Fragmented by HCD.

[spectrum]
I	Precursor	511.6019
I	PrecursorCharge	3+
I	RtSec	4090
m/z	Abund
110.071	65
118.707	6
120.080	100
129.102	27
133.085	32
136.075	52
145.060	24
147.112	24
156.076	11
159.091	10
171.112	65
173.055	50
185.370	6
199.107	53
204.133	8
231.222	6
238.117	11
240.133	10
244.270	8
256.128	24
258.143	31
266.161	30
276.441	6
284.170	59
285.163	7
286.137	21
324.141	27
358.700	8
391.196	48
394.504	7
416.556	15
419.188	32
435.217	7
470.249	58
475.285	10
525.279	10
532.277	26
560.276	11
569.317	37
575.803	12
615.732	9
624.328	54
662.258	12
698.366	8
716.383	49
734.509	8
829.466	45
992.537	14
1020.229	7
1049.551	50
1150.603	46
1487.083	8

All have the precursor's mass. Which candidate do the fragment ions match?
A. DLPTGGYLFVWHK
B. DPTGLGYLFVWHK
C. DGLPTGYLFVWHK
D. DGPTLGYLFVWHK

The answer is C. Matched ions (b and y): 11 for A, 11 for B, 16 for C and 12 for D.

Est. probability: 0.99
Fragment matches: imm(H) at 110.07, imm(F) at 120.08, y(1)-H2O at 129.10, imm(Y) at 136.08, a(2) at 145.06, y(1) at 147.11, imm(W) at 159.09, int GL at 171.11, b(2) at 173.06, int PT at 199.11, int PTG-H2O at 238.12, int PTG at 256.13, a(3) at 258.14, y(2)-H2O at 266.16, y(2) at 284.17, y(4)++ at 285.16, b(3) at 286.14, int WH at 324.14, y(5)++ at 358.70, y(10)+++ at 416.56, int PTGY at 419.19, y(3) at 470.25, y(8)++ at 525.28, int PTGYL at 532.28, y(4) at 569.32, y(9)++ at 575.80, y(10)++ at 624.33, y(5) at 716.38, y(6) at 829.47, y(7) at 992.54, y(8) at 1049.55, y(9) at 1150.60